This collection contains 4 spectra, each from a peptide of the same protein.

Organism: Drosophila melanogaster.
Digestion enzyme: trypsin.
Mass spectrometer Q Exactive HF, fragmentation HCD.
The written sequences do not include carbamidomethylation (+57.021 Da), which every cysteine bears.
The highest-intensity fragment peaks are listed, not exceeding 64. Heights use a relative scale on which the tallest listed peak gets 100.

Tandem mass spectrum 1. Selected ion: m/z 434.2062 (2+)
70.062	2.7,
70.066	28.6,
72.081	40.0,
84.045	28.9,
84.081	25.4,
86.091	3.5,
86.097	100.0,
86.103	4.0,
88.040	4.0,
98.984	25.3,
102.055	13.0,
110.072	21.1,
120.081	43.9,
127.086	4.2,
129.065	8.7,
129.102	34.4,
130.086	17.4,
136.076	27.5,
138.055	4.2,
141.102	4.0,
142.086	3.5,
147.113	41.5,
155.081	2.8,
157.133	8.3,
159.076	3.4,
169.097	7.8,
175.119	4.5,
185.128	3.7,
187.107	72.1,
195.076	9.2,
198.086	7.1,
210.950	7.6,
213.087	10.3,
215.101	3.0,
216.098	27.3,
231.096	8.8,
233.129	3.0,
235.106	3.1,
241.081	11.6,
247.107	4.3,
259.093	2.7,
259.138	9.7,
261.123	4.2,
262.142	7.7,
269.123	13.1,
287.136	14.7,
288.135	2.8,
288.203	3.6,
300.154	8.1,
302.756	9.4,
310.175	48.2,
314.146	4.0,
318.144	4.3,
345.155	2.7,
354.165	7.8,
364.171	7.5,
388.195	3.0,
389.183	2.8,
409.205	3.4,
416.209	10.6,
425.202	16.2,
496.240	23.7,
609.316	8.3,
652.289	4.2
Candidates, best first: {"EELADYK": "90%"}
Fragment assignments: 84.05: Imm-E-H2O, 84.08: Imm-K-NH3, 86.10: Imm-L/I, 88.04: Imm-D, 102.06: a1, 129.10: y1-H2O, 130.09: y1-NH3, 136.08: Imm-Y, 147.11: y1, 231.10: a2, 241.08: b2-H2O, 259.09: b2, 300.15: int LAD, 310.18: y2, 354.17: b3-H2O, 425.20: y3, 496.24: y4, 609.32: y5

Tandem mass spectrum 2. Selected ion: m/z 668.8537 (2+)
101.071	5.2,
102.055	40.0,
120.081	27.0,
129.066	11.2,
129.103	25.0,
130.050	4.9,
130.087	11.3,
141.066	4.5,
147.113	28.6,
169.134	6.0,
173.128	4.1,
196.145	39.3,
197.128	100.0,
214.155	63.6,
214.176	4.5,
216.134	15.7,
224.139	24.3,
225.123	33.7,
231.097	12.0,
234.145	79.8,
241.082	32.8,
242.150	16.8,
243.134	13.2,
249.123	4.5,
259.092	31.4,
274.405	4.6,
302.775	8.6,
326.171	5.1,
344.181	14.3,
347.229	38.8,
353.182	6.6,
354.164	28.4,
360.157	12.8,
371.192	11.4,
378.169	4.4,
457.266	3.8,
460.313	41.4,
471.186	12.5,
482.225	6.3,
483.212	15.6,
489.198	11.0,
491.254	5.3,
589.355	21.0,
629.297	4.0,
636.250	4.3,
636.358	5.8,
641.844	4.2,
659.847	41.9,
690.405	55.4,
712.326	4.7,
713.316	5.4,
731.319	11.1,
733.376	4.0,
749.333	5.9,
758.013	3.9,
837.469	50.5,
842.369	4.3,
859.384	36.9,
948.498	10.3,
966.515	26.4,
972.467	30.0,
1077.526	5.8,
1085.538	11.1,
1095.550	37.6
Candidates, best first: {"QLEEFTELLSK": "99%"}
Fragment assignments: 101.07: a1, 102.06: Imm-E, 120.08: Imm-F, 129.10: y1-H2O, 130.09: y1-NH3, 147.11: y1, 214.16: a2, 216.13: y2-H2O, 224.14: b2-H2O, 225.12: b2-NH3, 231.10: int TE, 234.15: y2, 241.08: int EE-H2O, 242.15: b2, 243.13: int LE, 249.12: int FT, 259.09: int EE, 326.17: int TEL-H2O, 344.18: int TEL, 347.23: y3, 353.18: b3-H2O, 354.16: b3-NH3, 360.16: int EFT-H2O, 371.19: b3, 378.17: int EFT, 457.27: int TELL, 460.31: y4, 482.23: b4-H2O, 483.21: b4-NH3, 589.36: y5, 629.30: b5-H2O, 659.85: prec-H2O²⁺, 690.41: y6, 731.32: b6-NH3, 837.47: y7, 859.38: b7-H2O, 948.50: y8-H2O, 966.52: y8, 972.47: b8-H2O, 1095.55: y9

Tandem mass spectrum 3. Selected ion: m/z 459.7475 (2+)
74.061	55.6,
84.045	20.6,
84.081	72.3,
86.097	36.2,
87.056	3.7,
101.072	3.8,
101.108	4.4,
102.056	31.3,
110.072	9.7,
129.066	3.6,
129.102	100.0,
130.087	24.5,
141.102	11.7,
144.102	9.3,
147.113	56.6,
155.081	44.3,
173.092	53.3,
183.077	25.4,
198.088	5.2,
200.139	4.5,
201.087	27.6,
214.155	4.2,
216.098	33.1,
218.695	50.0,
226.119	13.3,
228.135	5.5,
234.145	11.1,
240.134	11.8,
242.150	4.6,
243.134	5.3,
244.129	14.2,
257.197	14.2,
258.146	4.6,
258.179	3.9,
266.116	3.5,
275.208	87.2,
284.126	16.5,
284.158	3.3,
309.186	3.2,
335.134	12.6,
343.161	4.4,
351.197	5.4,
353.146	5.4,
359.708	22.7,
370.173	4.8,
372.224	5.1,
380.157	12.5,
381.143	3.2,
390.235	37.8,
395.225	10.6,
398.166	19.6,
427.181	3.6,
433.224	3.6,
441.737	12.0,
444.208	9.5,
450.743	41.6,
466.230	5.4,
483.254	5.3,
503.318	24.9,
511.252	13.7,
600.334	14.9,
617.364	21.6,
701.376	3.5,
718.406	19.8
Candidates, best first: {"EATNIDKK": "99%"}
Fragment assignments: 74.06: Imm-T, 84.05: Imm-E-H2O, 84.08: Imm-K-NH3, 86.10: Imm-L/I, 87.06: Imm-N, 101.11: Imm-K, 102.06: a1, 129.10: y1-H2O, 130.09: y1-NH3, 147.11: y1, 173.09: a2, 183.08: b2-H2O, 198.09: int TN-H2O, 200.14: int NI-CO, 201.09: b2, 216.10: int TN, 228.14: int NI, 244.13: int DK, 257.20: y2-H2O, 258.18: y2-NH3, 275.21: y2, 284.13: b3-H2O, 309.19: y5²⁺, 343.16: int NID, 351.20: y6-NH3²⁺, 359.71: y6²⁺, 372.22: y3-H2O, 390.24: y3, 395.23: y7²⁺, 398.17: b4-H2O, 444.21: int TNID, 450.74: prec-H2O²⁺, 503.32: y4, 511.25: b5-H2O, 600.33: y5-NH3, 617.36: y5, 701.38: y6-NH3, 718.41: y6

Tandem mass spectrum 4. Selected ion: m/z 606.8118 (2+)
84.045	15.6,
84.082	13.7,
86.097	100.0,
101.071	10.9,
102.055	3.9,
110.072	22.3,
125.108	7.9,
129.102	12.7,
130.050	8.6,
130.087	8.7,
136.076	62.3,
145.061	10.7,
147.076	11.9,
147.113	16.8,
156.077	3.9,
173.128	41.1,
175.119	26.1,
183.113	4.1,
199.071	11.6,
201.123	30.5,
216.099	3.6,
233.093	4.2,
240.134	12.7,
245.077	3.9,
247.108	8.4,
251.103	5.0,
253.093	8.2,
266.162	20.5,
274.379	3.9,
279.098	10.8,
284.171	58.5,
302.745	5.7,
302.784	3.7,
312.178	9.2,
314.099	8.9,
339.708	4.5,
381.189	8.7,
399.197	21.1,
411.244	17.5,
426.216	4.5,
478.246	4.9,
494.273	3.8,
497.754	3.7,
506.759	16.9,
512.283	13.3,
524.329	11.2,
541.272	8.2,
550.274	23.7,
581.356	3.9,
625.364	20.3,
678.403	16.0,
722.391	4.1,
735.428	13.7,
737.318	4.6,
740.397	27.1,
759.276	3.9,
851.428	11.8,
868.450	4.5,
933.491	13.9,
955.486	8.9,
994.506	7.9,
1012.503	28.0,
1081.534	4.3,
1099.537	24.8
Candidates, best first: {"LSGSQDLLDHK": "90%"}
Fragment assignments: 84.05: Imm-Q-NH3, 84.08: Imm-K-NH3, 86.10: Imm-L/I, 101.07: Imm-Q, 110.07: Imm-H, 129.10: y1-H2O, 130.09: y1-NH3, 145.06: int SG, 147.11: y1, 173.13: a2, 183.11: b2-H2O, 201.12: b2, 216.10: int SQ, 240.13: b3-H2O, 253.09: int DH, 266.16: y2-H2O, 284.17: y2, 381.19: y3-H2O, 399.20: y3, 426.22: y7-NH3²⁺, 478.25: y8²⁺, 494.27: y4-H2O, 497.75: y9-H2O²⁺, 506.76: y9²⁺, 512.28: y4, 541.27: y10-H2O²⁺, 550.27: y10²⁺, 625.36: y5, 722.39: y6-H2O, 740.40: y6, 851.43: y7-NH3, 868.45: y7, 955.49: y8, 994.51: y9-H2O, 1012.50: y9, 1081.53: y10-H2O, 1099.54: y10

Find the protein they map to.
Mitochondrial proton/calcium exchanger protein (Letm1, P91927).

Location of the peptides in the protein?
LSGSQDLLDHK (535-545), EELADYK (590-596), EATNIDKK (722-729), QLEEFTELLSK (730-740).

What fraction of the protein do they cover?
Coverage by residue: 37 of 1013 (4%).